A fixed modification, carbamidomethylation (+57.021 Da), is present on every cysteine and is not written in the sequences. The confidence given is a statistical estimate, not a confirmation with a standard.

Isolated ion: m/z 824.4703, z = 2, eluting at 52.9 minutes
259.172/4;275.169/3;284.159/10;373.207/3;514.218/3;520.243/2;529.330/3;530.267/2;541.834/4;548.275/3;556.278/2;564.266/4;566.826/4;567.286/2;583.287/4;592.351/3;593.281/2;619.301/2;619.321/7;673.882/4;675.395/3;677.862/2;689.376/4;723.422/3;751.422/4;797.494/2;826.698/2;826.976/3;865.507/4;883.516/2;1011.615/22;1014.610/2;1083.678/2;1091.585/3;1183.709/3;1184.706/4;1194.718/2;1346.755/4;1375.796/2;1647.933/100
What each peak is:
- 275.169: y2
- 284.159: b3-H2O
- 541.834: y10²⁺
- 548.275: b5-H2O
- 592.351: y11²⁺
- 619.301: b6-H2O
- 673.882: y12²⁺
- 723.422: y13²⁺
- 751.422: b14²⁺
- 1011.615: y9
- 1183.709: y11
- 1184.706: y11 M+1
- 1346.755: y12
- 1647.933: parent
Top candidate: TTVYTAPIKDGLLQK (high, 99%)
Modified residues: none
Calculated monoisotopic mass: 1646.9243 Da
Mass error: +1.0 ppm
Intensity explained: 69%
Bonds covered: 7 of 14
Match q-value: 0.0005
Order not shown by the fragments: P7-L13

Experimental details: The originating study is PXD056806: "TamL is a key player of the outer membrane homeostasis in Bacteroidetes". Origin (species): Flavobacterium johnsoniae. The sample: medium: CYE medium. Peptides were produced with trypsin as the protease. The experiment used timsTOF Pro as its mass spectrometer.